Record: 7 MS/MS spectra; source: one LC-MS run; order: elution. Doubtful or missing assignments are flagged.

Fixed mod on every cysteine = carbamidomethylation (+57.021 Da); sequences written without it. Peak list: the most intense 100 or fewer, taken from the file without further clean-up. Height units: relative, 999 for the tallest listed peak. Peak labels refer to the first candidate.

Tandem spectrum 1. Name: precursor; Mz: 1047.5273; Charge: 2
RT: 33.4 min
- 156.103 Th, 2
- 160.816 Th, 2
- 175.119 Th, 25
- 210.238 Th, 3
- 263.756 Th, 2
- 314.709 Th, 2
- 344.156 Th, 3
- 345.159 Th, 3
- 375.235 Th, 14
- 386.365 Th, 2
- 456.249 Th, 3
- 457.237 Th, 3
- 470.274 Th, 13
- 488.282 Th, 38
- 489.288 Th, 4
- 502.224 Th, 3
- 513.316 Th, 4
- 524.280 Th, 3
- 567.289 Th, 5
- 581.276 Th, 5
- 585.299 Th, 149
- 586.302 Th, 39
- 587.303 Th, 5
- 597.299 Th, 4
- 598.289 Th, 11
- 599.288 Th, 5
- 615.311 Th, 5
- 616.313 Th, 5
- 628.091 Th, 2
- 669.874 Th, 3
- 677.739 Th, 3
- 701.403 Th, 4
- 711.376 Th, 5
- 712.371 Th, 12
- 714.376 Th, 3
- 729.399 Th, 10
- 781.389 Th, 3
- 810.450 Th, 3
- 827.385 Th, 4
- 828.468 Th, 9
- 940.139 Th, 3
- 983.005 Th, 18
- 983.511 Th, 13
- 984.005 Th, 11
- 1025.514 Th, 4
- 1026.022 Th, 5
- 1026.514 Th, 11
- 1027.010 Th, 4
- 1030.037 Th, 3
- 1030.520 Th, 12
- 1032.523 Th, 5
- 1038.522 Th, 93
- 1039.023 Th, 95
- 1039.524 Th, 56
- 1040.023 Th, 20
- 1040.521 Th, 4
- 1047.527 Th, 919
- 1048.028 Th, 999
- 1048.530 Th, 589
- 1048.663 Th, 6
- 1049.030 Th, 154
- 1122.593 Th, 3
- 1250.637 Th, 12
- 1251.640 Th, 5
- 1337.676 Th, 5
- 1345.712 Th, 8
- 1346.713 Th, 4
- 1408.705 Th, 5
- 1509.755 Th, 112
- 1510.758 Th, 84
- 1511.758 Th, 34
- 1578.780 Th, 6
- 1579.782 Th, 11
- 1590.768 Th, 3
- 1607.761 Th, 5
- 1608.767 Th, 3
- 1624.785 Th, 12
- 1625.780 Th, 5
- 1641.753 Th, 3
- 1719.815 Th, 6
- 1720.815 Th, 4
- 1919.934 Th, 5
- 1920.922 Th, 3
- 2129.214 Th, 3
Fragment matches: y1 at 175.119, y3 at 375.235, y12 at 1250.637, y13 at 1337.676, y14 at 1408.705, y15 at 1509.755, y16 at 1624.785, y19(2+) at 983.005, b4 at 470.274, b5 at 585.299, b16 at 1590.768, b17 at 1719.815, b19 at 1919.934, y16-17 at 1607.761, b5-18 at 567.289, b8-17 at 827.385, parent-18(2+) at 1038.522, parent(2+) at 1047.527, b5 M+1 at 586.302, b5 M+2 at 587.303, y19(2+) M+1 at 983.511, y19(2+) M+2 at 984.005, parent-18(2+) M+1 at 1039.023, parent-18(2+) M+2 at 1039.524, parent-18(2+) M+3 at 1040.023, parent(2+) M+1 at 1048.028, parent(2+) M+2 at 1048.530, parent(2+) M+3 at 1049.030, y12 M+1 at 1251.640, y15 M+1 at 1510.758, y15 M+2 at 1511.758, y16-17 M+1 at 1608.767, y16 M+1 at 1625.780, b17 M+1 at 1720.815, b19 M+1 at 1920.922
Interpretation: ELARN(deam)TASPVYAGSTAESLR
Probability correct: 90%
Lower-ranked matches: none in contention
Intensity explained: 93%
Backbone bonds with an ion: 9 of 19
From protein: Phycobilisome 32.1 kDa linker polypeptide, phycocyanin-associated, rod 2 (cpcC2, P73204)
Species: Synechocystis sp.

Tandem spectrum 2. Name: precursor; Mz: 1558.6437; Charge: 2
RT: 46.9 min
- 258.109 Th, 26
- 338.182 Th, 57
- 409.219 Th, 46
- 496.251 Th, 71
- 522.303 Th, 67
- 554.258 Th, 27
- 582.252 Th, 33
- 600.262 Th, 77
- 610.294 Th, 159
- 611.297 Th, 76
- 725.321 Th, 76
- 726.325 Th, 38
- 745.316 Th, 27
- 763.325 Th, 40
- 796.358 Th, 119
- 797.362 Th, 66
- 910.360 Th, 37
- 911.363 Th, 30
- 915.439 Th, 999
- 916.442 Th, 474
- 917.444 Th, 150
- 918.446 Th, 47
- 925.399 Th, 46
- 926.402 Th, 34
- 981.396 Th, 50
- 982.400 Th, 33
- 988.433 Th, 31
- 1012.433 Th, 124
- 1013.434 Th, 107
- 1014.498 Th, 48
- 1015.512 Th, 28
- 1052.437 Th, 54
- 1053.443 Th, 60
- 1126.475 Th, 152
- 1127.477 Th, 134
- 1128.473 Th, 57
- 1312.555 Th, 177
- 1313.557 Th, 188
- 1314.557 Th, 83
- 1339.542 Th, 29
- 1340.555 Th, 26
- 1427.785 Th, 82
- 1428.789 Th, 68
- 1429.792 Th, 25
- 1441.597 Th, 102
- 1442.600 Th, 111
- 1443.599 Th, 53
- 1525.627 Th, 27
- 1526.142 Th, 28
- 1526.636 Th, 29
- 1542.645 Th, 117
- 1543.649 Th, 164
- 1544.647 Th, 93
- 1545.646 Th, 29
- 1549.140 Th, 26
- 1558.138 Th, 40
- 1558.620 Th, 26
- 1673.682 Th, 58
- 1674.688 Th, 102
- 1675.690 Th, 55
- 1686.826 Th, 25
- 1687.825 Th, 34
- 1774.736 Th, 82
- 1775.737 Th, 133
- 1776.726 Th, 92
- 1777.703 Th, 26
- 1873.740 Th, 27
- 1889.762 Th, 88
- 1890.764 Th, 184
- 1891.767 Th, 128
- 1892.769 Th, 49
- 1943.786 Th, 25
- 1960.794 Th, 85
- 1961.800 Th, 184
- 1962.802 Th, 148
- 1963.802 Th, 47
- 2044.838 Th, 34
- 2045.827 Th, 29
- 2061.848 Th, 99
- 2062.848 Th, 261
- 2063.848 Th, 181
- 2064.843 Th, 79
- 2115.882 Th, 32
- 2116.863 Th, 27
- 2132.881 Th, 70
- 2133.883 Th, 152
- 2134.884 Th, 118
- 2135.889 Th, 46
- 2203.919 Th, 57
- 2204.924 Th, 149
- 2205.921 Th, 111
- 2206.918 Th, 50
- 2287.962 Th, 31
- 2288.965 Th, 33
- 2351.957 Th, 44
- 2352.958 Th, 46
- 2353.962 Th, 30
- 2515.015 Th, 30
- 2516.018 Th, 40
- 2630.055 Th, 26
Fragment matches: y2 at 338.182, y3 at 409.219, y4 at 496.251, y5 at 610.294, y6 at 725.321, y7 at 796.358, y8 at 925.399, y9 at 1012.433, y10 at 1126.475, y11 at 1312.555, y12 at 1441.597, y13 at 1542.645, y14 at 1673.682, y15 at 1774.736, y16 at 1889.762, y17 at 1960.794, y18 at 2061.848, y19 at 2132.881, y20 at 2203.919, b7 at 600.262, b8 at 763.325, b9 at 910.360, b10 at 981.396, b11 at 1052.437, b14 at 1339.542, y13-17 at 1525.627, y17-17 at 1943.786, b7-18 at 582.252, b8-18 at 745.316, b11-64 at 988.433, int. GEA at 258.109, y5 M+1 at 611.297, y6 M+1 at 726.325, y7 M+1 at 797.362, b9 M+1 at 911.363, y8 M+1 at 926.402, b10 M+1 at 982.400, y9 M+1 at 1013.434, b11 M+1 at 1053.443, y10 M+1 at 1127.477, y10 M+2 at 1128.473, y11 M+1 at 1313.557, y11 M+2 at 1314.557, b14 M+1 at 1340.555, y12 M+1 at 1442.600, y12 M+2 at 1443.599, y13-17 M+1 at 1526.636, y13 M+1 at 1543.649, y13 M+2 at 1544.647, y13 M+3 at 1545.646, y14 M+1 at 1674.688, y14 M+2 at 1675.690, y15 M+1 at 1775.737, y15 M+2 at 1776.726, y16 M+1 at 1890.764, y16 M+2 at 1891.767, y16 M+3 at 1892.769, y17 M+1 at 1961.800, y17 M+2 at 1962.802, y17 M+3 at 1963.802, y18 M+1 at 2062.848, y18 M+2 at 2063.848, y18 M+3 at 2064.843, y19 M+1 at 2133.883, y19 M+2 at 2134.884, y19 M+3 at 2135.889, y20 M+1 at 2204.924, y20 M+2 at 2205.921, y20 M+3 at 2206.918
Interpretation: VGEAGADYM(ox)AATADTMTEWNSEADNSAYR selected as M+3
Probability correct: 99%
Lower-ranked matches: none in contention
Intensity explained: 69%
Backbone bonds with an ion: 21 of 28
From protein: Ssl2245 protein (ssl2245, P73489)
Species: Synechocystis sp.

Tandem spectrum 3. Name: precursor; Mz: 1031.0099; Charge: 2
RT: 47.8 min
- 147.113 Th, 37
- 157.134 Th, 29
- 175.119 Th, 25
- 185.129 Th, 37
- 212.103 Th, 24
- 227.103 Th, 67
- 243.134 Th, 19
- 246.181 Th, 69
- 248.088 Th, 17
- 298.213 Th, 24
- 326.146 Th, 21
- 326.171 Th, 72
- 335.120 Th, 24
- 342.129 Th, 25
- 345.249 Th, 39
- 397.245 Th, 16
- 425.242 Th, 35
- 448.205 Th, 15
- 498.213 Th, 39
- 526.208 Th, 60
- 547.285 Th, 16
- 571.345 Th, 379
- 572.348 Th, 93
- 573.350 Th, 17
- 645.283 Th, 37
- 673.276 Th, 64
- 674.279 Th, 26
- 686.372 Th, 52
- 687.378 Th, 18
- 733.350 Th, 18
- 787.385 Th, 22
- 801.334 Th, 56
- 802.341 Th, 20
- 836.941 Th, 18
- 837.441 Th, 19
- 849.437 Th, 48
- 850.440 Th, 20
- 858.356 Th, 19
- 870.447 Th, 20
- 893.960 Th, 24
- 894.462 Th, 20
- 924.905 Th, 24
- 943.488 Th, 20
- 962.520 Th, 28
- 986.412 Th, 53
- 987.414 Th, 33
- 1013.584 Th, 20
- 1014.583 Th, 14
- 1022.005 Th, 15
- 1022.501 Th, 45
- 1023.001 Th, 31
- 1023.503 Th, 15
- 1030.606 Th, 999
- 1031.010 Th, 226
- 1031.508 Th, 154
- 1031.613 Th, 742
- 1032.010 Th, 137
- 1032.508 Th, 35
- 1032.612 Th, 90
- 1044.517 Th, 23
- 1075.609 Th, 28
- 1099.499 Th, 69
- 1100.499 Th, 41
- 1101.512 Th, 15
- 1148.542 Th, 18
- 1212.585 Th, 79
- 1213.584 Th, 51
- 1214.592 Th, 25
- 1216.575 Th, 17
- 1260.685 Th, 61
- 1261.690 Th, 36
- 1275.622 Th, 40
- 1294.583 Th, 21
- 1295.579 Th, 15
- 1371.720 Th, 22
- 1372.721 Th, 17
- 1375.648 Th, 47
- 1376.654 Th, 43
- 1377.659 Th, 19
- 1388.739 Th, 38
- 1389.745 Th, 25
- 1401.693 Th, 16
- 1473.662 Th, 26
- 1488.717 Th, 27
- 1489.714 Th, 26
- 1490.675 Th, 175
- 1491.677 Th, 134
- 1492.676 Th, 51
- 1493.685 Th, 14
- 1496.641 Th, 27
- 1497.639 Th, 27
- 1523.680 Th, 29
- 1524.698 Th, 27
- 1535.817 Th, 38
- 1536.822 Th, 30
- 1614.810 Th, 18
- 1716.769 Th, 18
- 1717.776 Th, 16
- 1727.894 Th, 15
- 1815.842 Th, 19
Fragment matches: -
Interpretation: no confident match

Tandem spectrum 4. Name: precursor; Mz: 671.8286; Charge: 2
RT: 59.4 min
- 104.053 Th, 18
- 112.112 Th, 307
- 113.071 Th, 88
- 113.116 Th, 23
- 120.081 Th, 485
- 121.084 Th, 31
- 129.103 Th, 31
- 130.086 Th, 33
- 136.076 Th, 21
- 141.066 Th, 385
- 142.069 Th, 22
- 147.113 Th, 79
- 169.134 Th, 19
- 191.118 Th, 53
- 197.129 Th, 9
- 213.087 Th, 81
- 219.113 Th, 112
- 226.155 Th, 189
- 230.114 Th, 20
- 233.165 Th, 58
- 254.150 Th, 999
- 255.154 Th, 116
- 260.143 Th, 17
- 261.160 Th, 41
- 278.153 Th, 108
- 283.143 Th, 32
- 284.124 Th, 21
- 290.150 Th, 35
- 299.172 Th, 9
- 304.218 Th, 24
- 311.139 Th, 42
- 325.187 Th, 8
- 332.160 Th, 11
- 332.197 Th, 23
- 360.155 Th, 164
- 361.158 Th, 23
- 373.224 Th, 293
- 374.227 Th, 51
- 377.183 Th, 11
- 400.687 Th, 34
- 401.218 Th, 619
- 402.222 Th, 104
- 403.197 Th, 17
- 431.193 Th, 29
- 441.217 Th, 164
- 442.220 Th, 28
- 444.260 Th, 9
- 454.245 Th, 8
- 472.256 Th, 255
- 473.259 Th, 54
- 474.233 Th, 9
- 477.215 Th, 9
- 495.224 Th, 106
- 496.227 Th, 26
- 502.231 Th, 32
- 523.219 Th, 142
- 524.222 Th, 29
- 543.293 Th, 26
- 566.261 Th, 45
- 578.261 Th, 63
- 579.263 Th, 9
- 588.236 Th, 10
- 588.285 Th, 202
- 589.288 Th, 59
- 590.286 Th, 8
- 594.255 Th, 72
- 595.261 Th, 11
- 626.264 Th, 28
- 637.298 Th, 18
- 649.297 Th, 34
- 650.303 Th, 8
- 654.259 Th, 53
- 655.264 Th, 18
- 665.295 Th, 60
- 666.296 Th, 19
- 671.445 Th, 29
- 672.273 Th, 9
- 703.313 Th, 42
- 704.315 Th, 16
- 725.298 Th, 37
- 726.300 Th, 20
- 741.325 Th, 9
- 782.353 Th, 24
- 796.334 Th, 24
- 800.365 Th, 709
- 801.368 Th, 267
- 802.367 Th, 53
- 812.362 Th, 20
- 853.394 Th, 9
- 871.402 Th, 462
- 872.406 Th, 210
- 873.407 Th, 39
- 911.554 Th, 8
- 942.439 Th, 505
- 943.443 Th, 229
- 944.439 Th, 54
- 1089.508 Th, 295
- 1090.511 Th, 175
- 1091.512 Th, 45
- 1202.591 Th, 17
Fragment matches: y1 at 147.113, y2 at 278.153, y3 at 441.217, y4 at 588.285, y5 at 703.313, y6 at 800.365, y6(2+) at 400.687, y7 at 871.402, y8 at 942.439, y9 at 1089.508, y10 at 1202.591, b2 at 141.066, b3 at 254.150, b4 at 401.218, b5 at 472.256, b6 at 543.293, y1-18 at 129.103, y1-17 at 130.086, y2-18 at 260.143, y6-18 at 782.353, y7-18 at 853.394, b5-18 at 454.245, a2 at 113.071, a3 at 226.155, a4 at 373.224, a5 at 444.260, int. FA-28 at 191.118, int. PD at 213.087, int. FA at 219.113, int. LF-28 at 233.165, int. LF at 261.160, int. FY-28 at 283.143, int. APD at 284.124, int. FAA at 290.150, int. FY at 311.139, int. LFA at 332.197, int. PDF at 360.155, int. APDF at 431.193, int. PDFY at 523.219, int. PDFYM at 654.259, immonium M at 104.053, immonium F at 120.081, immonium Y at 136.076, immonium F M+1 at 121.084, b2 M+1 at 142.069, b3 M+1 at 255.154, int. PDF M+1 at 361.158, a4 M+1 at 374.227, b4 M+1 at 402.222, y3 M+1 at 442.220, b5 M+1 at 473.259, int. PDFY M+1 at 524.222, y4 M+1 at 589.288, y4 M+2 at 590.286, int. PDFYM M+1 at 655.264, y5 M+1 at 704.315, y6 M+1 at 801.368, y6 M+2 at 802.367, y7 M+1 at 872.406, y7 M+2 at 873.407, y8 M+1 at 943.443, y8 M+2 at 944.439, y9 M+1 at 1090.511, y9 M+2 at 1091.512
Interpretation: (+26)-GGLFAAPDFYMK
Probability correct: 90%
Lower-ranked matches: none in contention
Intensity explained: 88%
Backbone bonds with an ion: 10 of 11
From protein: D-fructose 1,6-bisphosphatase class 2/sedoheptulose 1,7-bisphosphatase (slr2094, P73922)
Species: Synechocystis sp.

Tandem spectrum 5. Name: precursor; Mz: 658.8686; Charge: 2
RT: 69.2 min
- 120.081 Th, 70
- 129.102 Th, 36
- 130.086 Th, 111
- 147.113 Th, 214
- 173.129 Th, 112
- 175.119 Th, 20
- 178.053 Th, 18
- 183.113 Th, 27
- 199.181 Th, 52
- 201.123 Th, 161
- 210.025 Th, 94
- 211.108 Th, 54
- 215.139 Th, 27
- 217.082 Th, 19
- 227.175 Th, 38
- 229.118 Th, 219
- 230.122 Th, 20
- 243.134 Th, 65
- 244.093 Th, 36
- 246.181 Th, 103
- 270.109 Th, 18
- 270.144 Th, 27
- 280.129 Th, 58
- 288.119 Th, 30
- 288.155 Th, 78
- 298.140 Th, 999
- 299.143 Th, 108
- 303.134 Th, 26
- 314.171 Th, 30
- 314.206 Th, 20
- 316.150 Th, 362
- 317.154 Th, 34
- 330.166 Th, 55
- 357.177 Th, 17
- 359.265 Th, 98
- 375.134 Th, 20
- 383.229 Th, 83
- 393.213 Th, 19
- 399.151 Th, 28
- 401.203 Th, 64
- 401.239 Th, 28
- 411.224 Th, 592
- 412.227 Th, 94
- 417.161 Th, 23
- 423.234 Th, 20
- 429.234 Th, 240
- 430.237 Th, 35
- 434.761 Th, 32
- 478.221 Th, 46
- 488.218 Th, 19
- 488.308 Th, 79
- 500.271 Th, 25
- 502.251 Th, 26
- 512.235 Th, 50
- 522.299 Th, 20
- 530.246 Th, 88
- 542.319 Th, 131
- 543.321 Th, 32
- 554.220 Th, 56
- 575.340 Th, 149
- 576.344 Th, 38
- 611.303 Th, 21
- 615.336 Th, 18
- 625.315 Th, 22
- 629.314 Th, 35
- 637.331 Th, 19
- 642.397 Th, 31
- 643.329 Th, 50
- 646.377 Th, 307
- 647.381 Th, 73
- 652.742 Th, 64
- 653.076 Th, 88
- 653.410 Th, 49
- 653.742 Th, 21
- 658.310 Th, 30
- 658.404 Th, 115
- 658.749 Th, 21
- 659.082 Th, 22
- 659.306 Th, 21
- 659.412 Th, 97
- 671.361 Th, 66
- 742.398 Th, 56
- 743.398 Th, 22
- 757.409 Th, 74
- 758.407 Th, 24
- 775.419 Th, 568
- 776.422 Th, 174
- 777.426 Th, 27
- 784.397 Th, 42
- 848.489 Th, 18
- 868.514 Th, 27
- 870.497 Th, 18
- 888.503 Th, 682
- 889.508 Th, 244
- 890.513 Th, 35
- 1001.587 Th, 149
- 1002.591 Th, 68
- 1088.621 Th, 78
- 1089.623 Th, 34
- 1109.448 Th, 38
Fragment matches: y1 at 147.113, y2 at 246.181, y3 at 359.265, y4 at 488.308, y5 at 575.340, y6 at 646.377, y7 at 775.419, y8 at 888.503, y9 at 1001.587, y10 at 1088.621, b2 at 229.118, b3 at 316.150, b4 at 429.234, b5 at 542.319, b6 at 671.361, b7 at 742.398, y1-18 at 129.102, y1-17 at 130.086, y7-18 at 757.409, y8-18 at 870.497, b2-18 at 211.108, b3-18 at 298.140, b4-18 at 411.224, a2 at 201.123, a3 at 288.155, a4 at 401.239, int. LL-28 at 199.181, int. LE-28 at 215.139, int. SE at 217.082, int. LL at 227.175, int. LE at 243.134, int. EAS-18 at 270.109, int. EAS at 288.119, int. LEA at 314.171, int. LSL at 314.206, int. SEL at 330.166, int. LEAS at 401.203, int. EASE at 417.161, b2 M+1 at 230.122, b3-18 M+1 at 299.143, b3 M+1 at 317.154, b4-18 M+1 at 412.227, b4 M+1 at 430.237, b5 M+1 at 543.321, y5 M+1 at 576.344, y6 M+1 at 647.381, b7 M+1 at 743.398, y7-18 M+1 at 758.407, y7 M+1 at 776.422, y7 M+2 at 777.426, y8 M+1 at 889.508, y8 M+2 at 890.513, y9 M+1 at 1002.591, y10 M+1 at 1089.623
Interpretation: (fo)-SLSLLEASELVK
Probability correct: 85%
Lower-ranked matches: S(fo)LSLLEASELVK (5%)
The fragments leave the site open.
Intensity explained: 79%
Backbone bonds with an ion: 10 of 11
From protein: Large ribosomal subunit protein bL12 (rplL, P23349)
Species: Synechocystis sp.

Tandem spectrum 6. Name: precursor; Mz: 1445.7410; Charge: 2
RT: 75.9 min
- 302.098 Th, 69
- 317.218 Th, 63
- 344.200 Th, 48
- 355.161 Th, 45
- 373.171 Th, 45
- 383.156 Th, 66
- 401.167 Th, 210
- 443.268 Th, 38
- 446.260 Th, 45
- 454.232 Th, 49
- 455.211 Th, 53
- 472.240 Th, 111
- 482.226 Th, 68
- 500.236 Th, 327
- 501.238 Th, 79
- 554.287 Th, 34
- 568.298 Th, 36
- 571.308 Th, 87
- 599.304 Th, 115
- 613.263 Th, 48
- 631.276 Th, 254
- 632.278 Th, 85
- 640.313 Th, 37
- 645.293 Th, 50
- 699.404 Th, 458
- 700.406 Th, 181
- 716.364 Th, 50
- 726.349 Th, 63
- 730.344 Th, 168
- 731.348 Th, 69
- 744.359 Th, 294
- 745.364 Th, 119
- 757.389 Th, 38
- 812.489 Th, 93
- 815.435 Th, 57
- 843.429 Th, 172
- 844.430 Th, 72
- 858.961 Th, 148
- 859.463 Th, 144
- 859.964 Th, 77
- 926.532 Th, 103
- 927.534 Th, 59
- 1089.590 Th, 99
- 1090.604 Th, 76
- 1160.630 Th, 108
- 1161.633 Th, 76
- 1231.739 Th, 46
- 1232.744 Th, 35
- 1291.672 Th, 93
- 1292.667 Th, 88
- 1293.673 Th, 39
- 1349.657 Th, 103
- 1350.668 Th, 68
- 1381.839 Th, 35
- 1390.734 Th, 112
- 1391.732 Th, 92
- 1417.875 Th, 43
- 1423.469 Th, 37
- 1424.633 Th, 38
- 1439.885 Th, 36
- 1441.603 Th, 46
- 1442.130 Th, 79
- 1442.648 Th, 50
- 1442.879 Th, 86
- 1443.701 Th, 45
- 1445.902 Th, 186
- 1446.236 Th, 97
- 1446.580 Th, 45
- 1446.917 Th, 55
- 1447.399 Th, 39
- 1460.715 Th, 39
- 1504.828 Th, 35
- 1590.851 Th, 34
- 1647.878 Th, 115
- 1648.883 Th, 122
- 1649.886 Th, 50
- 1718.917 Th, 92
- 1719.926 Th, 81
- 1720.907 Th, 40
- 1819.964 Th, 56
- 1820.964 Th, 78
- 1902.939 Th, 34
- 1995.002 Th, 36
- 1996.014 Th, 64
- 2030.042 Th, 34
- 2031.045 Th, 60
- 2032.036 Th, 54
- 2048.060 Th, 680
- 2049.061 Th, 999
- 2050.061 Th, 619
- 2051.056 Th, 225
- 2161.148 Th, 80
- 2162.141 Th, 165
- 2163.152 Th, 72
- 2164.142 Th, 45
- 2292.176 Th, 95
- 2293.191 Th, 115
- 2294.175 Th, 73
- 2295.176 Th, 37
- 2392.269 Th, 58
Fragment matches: y3 at 317.218, y4 at 446.260, y7 at 699.404, y8 at 812.489, y9 at 926.532, y10 at 1089.590, y11 at 1160.630, y12 at 1291.672, y13 at 1390.734, y15 at 1590.851, y16 at 1647.878, y17 at 1718.917, y18 at 1819.964, y20 at 2048.060, y21 at 2161.148, y22 at 2292.176, b4 at 401.167, b5 at 500.236, b6 at 599.304, b7 at 730.344, b8 at 843.429, y16-18(2+) at 815.435, y20-18 at 2030.042, y20-17 at 2031.045, b4-18 at 383.156, b5-18 at 482.226, a4 at 373.171, a5 at 472.240, a6 at 571.308, int. N(deam)GE at 302.098, int. VML at 344.200, int. VVML at 443.268, b5 M+1 at 501.238, y7 M+1 at 700.406, b7 M+1 at 731.348, b8 M+1 at 844.430, y9 M+1 at 927.534, y11 M+1 at 1161.633, y12 M+1 at 1292.667, y12 M+2 at 1293.673, y13 M+1 at 1391.732, y16 M+1 at 1648.883, y16 M+2 at 1649.886, y17 M+1 at 1719.926, y18 M+1 at 1820.964, y20-17 M+1 at 2032.036, y20 M+1 at 2049.061, y20 M+2 at 2050.061, y20 M+3 at 2051.056, y21 M+1 at 2162.141, y21 M+2 at 2163.152, y21 M+3 at 2164.142, y22 M+1 at 2293.191, y22 M+2 at 2294.175, y22 M+3 at 2295.176
Interpretation: VN(deam)GEVVMLPMTAGSIVMAYNLPGVEGLK
Probability correct: 95%
Lower-ranked matches: none in contention
Intensity explained: 70%
Backbone bonds with an ion: 18 of 27
From protein: Phosphate-binding protein (pstS, Q55199)
Species: Synechocystis sp.

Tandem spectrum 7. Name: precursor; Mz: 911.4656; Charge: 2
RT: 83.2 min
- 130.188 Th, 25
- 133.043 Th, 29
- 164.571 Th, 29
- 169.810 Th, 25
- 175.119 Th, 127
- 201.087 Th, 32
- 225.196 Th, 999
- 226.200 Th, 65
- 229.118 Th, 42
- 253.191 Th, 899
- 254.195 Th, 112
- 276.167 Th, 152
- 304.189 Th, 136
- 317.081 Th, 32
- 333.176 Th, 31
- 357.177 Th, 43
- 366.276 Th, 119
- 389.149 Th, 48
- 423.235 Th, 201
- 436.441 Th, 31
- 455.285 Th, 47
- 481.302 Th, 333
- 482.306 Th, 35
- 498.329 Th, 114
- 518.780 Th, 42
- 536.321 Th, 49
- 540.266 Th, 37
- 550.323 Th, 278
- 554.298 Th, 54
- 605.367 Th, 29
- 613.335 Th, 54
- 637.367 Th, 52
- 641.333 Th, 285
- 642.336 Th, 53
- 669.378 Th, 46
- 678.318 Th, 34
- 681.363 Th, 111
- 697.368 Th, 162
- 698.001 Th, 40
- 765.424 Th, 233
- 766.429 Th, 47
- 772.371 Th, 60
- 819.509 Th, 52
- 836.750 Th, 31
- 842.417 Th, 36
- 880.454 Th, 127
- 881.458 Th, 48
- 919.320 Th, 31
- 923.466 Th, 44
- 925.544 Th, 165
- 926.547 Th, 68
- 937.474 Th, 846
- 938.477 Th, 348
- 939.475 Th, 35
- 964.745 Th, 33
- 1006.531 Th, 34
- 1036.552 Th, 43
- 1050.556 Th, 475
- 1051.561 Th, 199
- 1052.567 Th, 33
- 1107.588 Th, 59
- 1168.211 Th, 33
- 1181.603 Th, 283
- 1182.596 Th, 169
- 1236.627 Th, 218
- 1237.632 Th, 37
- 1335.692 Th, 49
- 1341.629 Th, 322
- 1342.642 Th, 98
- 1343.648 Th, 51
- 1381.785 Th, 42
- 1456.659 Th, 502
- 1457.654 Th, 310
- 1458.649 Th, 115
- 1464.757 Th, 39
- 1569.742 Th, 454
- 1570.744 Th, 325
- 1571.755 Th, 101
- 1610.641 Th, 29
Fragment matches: y1 at 175.119, y2 at 276.167, y3 at 423.235, y4 at 536.321, y5 at 637.367, y6 at 765.424, y7 at 880.454, y8 at 937.474, y9 at 1050.556, y10 at 1181.603, y11 at 1341.629, y12 at 1456.659, y13 at 1569.742, b2 at 253.191, b3 at 366.276, b4 at 481.302, b5 at 641.333, b6 at 772.371, a2 at 225.196, a5 at 613.335, int. LD at 229.118, int. LDC at 389.149, immonium C(cam) at 133.043, a2 M+1 at 226.200, b2 M+1 at 254.195, b4 M+1 at 482.306, b5 M+1 at 642.336, y6 M+1 at 766.429, y7 M+1 at 881.458, y8 M+1 at 938.477, y8 M+2 at 939.475, y9 M+1 at 1051.561, y9 M+2 at 1052.567, y10 M+1 at 1182.596, y11 M+1 at 1342.642, y11 M+2 at 1343.648, y12 M+1 at 1457.654, y12 M+2 at 1458.649, y13 M+1 at 1570.744, y13 M+2 at 1571.755
Interpretation: (+26)-LLLDCMLGDQTLFTR
Probability correct: 85%
Lower-ranked matches: none in contention
Intensity explained: 78%
Backbone bonds with an ion: 13 of 14
From protein: Glucose-6-phosphate 1-dehydrogenase (zwf, P73411)
Species: Synechocystis sp.

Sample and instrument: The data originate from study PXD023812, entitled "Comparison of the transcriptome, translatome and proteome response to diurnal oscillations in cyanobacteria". Source organism: Synechocystis sp. PCC 6803 substr. GT-I. The sample: strain: PCC 6803 substrain GT-I; material: cells; medium: BG-11; setting: turbidostat photobioreactor, artificial day-night light regime, 7% CO2. Peptides were generated by digestion with trypsin. Fragmentation was carried out by HCD, with Q Exactive HF as the instrument.